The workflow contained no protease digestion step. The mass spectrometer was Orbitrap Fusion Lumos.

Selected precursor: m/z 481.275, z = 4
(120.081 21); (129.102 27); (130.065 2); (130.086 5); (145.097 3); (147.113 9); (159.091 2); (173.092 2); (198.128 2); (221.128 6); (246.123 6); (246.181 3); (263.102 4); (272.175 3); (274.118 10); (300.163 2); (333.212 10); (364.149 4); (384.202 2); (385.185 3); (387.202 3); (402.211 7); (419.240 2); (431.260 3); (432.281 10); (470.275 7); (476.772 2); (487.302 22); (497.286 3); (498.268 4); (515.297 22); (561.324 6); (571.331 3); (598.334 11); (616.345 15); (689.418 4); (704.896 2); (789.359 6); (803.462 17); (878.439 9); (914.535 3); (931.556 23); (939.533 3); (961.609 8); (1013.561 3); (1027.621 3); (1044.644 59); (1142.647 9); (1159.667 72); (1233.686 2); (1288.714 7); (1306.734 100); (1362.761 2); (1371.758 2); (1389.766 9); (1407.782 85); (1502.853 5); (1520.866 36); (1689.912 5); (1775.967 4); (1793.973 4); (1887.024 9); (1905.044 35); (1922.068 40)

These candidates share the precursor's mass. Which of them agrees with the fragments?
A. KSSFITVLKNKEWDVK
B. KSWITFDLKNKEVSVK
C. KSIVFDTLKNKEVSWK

Select B (KSWITFDLKNKEVSVK). Matched b and y ions per candidate: 5 for A, 19 for B and 4 for C.

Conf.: confident, 99%
Assigned peaks: {"1306.734": "y11", "1407.782": "y12", "1159.667": "y10", "1044.644": "y9", "1922.068": "prec", "1520.866": "y13", "129.102": "y1-H2O", "931.556": "y8", "515.297": "b4", "487.302": "a4", "120.081": "imm(F)", "803.462": "y7", "616.345": "b5", "598.334": "b5-H2O", "432.281": "y4", "333.212": "y3", "274.118": "int(SW)", "1142.647": "y10-NH3", "878.439": "b7", "1389.766": "y12-H2O", "147.113": "y1", "402.211": "b3", "1288.714": "y11-H2O", "561.324": "y5", "246.123": "int(SW-CO)", "1502.853": "y13-H2O", "130.086": "y1-NH3", "1689.912": "y14-NH3", "364.149": "int(TFD)", "1775.967": "b15", "689.418": "y6", "263.102": "int(FD)", "498.268": "b4-NH3", "1793.973": "y15", "246.181": "y2", "571.331": "y10-H2O 2+", "497.286": "b4-H2O", "387.202": "int(SWI)", "385.185": "b3-NH3", "1027.621": "y9-NH3", "914.535": "y8-NH3", "300.163": "b5-NH3 2+", "384.202": "b3-H2O", "476.772": "prec-H2O 4+", "159.091": "imm(W)"}